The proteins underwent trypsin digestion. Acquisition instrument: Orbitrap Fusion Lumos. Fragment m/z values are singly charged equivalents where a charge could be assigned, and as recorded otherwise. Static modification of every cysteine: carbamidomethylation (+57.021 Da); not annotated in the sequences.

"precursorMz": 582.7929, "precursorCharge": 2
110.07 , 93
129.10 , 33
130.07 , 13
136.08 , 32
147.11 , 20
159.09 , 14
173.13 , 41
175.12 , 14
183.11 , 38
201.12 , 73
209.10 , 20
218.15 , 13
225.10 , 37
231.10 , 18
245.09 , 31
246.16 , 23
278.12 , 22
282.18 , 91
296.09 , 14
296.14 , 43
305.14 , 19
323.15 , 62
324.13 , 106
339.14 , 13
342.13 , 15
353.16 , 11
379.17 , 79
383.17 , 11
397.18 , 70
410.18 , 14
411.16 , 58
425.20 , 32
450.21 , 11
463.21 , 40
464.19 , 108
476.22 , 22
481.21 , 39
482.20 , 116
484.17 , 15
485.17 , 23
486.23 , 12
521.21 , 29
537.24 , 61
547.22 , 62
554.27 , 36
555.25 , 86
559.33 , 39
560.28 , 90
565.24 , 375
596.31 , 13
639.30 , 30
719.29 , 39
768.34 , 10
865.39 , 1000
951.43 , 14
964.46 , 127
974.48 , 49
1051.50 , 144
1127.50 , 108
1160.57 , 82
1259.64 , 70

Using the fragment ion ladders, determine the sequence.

The 2+ precursor at m/z 582.7929 corresponds to a neutral mass of 1163.571 Da.

For the y series, read from the C-terminus and start from water plus a proton (19.018):
y1 147.11: +128.09 = K
y3 425.20: +278.09 = possibly D + Y, or F + M, or M + M(+15.99) (order not shown)
y5 639.30: +214.10 = possibly D + V (order not shown)
y6 768.34: +129.04 = E
y7 865.39: +97.05 = P
y8 964.46: +99.07 = V
y9 1051.50: +87.04 = S
Remainder from the last y ion to MH+: 113.08 = L/I

Partial sequence: LSVPE[214.10][278.09]K. I and L are not distinguished.

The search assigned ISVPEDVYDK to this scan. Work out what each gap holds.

214.10 = DV (calculated 214.095)
278.09 = YD (calculated 278.090)
The whole peptide comes to 1163.571 Da, against 1163.571 measured.

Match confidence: high, 99%
Matched peaks:
y1-H2O 129.10
immonium Y 136.08
y1 147.11
a2 173.13
b2-H2O 183.11
b2 201.12
b3-H2O 282.18
internal-PED 342.13
y3 425.20
y5 639.30
internal-PEDVYD 719.29
y6 768.34
y7 865.39
y8 964.46
y9 1051.50